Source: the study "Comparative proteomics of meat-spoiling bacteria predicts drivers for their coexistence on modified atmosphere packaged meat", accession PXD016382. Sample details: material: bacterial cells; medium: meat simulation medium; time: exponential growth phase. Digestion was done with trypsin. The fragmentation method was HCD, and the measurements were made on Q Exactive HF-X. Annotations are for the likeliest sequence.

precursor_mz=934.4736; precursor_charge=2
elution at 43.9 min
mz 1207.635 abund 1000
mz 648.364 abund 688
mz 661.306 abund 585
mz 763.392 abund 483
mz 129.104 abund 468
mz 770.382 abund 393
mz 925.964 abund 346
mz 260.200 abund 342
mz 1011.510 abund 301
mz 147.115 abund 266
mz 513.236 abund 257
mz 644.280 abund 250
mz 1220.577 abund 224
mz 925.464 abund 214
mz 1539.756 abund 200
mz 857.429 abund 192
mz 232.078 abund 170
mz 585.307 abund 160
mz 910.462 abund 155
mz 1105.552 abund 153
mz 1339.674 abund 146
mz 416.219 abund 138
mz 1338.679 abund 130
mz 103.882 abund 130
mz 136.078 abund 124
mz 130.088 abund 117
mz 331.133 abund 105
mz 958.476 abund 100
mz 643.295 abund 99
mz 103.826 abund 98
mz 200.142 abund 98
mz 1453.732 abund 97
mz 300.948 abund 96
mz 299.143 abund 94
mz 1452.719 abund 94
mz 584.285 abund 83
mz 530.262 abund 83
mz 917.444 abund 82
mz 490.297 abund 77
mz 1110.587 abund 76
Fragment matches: [(147.12, "y1 +K"), (260.20, "y2 +L"), (490.30, "y4 +TE"), (648.36, "y6 +GT"), (763.39, "y7 +N[Deamidated]"), (910.46, "y8 +F"), (1011.51, "y9 +T"), (1110.59, "y10 +V"), (1207.64, "y11 +P"), (1338.68, "y12 +M"), (1452.72, "y13 +N"), (200.14, "b2 +KA"), (416.22, "b4 +SE"), (530.26, "b5 +N"), (661.31, "b6 +M"), (857.43, "b8 +PV"), (958.48, "b9 +T"), (1105.55, "b10 +F"), (1220.58, "b11 +N[Deamidated]"), (129.10, "y1-18"), (130.09, "y1-17"), (513.24, "b5-17"), (643.30, "b6-18"), (644.28, "b6-17"), (925.46, "precursor-18^2"), (925.96, "precursor-17^2"), (1339.67, "y12+i"), (1453.73, "y13+i")]
Ranked matches:
1) KASENMPVTFN[Deamidated]GTTELK, confident
Mods: deamidation on N11; Formula: C80H130N20O29S; Share of listed intensity explained: 81%; Residues whose order the peaks leave open: K1-A2, S3-E4, G12-T13, T14-E15